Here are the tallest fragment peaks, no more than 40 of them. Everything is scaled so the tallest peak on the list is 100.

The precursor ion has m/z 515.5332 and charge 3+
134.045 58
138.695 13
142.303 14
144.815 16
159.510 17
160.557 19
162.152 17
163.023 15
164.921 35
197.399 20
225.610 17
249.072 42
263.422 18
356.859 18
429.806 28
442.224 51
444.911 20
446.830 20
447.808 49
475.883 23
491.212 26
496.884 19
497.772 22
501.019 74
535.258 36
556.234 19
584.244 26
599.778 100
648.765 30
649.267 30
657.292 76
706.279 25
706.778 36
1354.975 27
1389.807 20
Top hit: not identified

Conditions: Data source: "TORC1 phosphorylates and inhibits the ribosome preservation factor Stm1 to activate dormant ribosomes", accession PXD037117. Species listed for the study: Saccharomyces cerevisiae and Homo sapiens. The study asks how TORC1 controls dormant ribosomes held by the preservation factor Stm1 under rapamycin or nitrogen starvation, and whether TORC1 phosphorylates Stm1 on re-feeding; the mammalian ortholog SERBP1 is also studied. Sample conditions: extract: phosphopeptides (Fe(III)-IMAC enrichment). Instrument = Orbitrap Fusion Lumos.